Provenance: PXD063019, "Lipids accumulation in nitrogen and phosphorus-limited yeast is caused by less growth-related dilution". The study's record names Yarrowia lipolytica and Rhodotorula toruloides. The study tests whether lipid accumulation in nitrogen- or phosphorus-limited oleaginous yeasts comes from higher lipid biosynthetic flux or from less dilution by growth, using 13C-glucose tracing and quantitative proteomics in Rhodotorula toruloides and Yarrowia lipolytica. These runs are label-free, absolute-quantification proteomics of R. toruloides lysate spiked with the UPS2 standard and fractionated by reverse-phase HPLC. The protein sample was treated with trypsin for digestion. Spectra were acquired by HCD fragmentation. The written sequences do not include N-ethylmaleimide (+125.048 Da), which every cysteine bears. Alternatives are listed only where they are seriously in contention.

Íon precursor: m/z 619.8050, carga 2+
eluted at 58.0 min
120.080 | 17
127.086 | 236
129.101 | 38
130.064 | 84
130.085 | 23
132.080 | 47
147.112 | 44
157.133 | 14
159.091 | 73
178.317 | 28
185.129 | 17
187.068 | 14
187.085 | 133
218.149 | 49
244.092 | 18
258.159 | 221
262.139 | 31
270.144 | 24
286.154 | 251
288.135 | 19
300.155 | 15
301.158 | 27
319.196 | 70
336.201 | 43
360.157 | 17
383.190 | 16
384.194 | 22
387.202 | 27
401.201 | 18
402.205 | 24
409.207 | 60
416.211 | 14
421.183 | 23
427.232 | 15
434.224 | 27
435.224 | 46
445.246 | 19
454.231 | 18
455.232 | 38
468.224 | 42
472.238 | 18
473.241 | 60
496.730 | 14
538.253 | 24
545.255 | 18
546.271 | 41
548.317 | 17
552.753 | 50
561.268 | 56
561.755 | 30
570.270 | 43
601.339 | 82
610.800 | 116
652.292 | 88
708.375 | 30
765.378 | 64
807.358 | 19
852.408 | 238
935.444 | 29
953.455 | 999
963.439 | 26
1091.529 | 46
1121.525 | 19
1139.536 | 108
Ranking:
1. VWTSLNEFDK | 99%
Elemental formula: C57H83N13O18; Precursor error: -2.0 ppm; Share of listed intensity explained: 65%; Cleavages seen: 9 of 9; Neutral mass: 1237.595 Da; Order not fixed by the main ion series: none
Fragment assignments: 120.08 (imm(F)) | 129.10 (y(1)-H2O) | 130.09 (y(1)-NH3) | 147.11 (y(1)) | 159.09 (imm(W)) | 244.09 (internal NE) | 258.16 (a(2)) | 262.14 (y(2)) | 286.15 (b(2)) | 288.14 (internal WT) | 383.19 (y(6)^2) | 387.20 (b(3)) | 409.21 (y(3)) | 416.21 (internal TSLN) | 468.22 (y(8)-H2O^2) | 538.25 (y(4)) | 561.27 (y(9)-H2O^2) | 561.76 (y(9)-NH3^2) | 570.27 (y(9)^2) | 610.80 (precursor-H2O^2) | 652.29 (y(5)) | 765.38 (y(6)) | 852.41 (y(7)) | 935.44 (y(8)-H2O) | 953.46 (y(8)) | 1121.53 (y(9)-H2O) | 1139.54 (y(9))